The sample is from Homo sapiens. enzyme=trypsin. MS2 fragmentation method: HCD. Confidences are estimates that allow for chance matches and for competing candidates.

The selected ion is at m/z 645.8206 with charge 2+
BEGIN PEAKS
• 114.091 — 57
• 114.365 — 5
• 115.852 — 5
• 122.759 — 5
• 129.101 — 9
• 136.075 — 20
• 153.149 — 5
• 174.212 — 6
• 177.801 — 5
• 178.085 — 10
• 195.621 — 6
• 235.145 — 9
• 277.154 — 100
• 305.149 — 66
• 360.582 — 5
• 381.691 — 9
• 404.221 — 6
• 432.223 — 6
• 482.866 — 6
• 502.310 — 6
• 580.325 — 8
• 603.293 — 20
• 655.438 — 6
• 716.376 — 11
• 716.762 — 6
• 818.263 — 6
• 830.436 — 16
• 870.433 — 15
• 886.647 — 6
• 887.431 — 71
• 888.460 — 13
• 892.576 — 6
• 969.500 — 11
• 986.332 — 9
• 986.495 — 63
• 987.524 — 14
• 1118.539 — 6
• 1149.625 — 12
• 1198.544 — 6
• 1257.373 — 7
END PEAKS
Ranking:
1) [+42.0106]-VYVGNLGNNGNK [high]
Modifications: acetylation on the N-terminus; Elemental formula: C55H87N17O19; Theoretical neutral mass: 1289.6364 Da; Share of listed intensity explained: 67%; Measured neutral mass: 1289.627 Da; Residues whose order the peaks leave open: V1-Y2, G4-N5, G7-N8, N9-K12
Identified fragments: {"114.091": "a1", "129.101": "y1-18", "136.075": "immonium Y", "277.154": "a2", "305.149": "b2", "404.221": "b3", "432.223": "y4", "603.293": "y6", "716.376": "y7", "887.431": "y9", "969.500": "y10-17", "986.495": "y10"}